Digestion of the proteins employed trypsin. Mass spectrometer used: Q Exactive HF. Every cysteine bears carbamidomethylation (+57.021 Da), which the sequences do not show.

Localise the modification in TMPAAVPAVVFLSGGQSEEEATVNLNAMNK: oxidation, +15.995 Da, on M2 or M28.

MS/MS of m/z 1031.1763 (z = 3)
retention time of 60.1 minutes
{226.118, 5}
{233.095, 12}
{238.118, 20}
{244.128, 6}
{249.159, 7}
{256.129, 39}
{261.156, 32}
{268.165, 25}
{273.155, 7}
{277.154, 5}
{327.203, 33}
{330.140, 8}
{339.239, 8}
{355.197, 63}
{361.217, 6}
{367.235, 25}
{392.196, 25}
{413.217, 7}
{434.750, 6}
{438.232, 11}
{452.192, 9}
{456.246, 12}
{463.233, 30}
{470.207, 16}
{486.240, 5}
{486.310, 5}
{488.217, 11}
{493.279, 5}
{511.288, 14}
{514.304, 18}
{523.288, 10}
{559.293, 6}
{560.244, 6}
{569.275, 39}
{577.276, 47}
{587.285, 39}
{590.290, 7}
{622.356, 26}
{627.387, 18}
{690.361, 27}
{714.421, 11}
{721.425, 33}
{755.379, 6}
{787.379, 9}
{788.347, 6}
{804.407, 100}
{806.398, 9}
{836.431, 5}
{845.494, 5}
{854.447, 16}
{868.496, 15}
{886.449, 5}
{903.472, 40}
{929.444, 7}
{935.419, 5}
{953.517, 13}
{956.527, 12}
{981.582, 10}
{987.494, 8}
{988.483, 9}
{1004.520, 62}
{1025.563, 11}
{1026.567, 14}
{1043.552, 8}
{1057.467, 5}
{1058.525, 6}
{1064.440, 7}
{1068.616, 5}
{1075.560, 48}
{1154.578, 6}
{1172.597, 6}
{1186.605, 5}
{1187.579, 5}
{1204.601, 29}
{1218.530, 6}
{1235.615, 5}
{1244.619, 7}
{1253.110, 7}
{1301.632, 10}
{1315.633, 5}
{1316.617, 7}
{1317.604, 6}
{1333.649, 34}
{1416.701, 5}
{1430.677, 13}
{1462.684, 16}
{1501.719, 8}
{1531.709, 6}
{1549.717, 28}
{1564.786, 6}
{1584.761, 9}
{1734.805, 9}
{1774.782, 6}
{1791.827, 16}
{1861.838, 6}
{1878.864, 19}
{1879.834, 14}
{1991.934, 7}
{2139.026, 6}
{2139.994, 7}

TM[+15.9949]PAAVPAVVFLSGGQSEEEATVNLNAMNK, with M2 as the site. Localization to M2 is in line with y7 at 804.407, y9 at 1004.520 and y10 at 1075.560; localization to M28 is not.

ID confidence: almost certain
What each peak is: 244.128 = y2-17, 261.156 = y2, 268.165 = int AVP, 327.203 = int VNL, 330.140 = int SGGQ, 367.235 = int VPAV, 392.196 = y3, 413.217 = int NLNA, 463.233 = y4, 470.207 = b5-18, 488.217 = b5, 514.304 = int PAVVF, 523.288 = b6-64, 559.293 = a6, 560.244 = y5-17, 569.275 = b6-18, 577.276 = y5, 587.285 = b6, 627.387 = int PAVVFL, 690.361 = y6, 755.379 = b8, 787.379 = y7-17, 804.407 = y7, 836.431 = b9-18, 854.447 = b9, 886.449 = y8-17, 903.472 = y8, 953.517 = b10, 987.494 = y9-17, 1004.520 = y9, 1058.525 = y10-17, 1075.560 = y10, 1186.605 = y11-18, 1187.579 = y11-17, 1204.601 = y11, 1244.619 = y24-17^2, 1253.110 = y24^2, 1315.633 = y12-18, 1316.617 = y12-17, 1333.649 = y12, 1462.684 = y13, 1531.709 = y14-18, 1549.717 = y14, 1734.805 = y16, 1774.782 = y17-17, 1791.827 = y17, 1861.838 = y18-17, 1878.864 = y18, 1991.934 = y19, 2139.026 = y20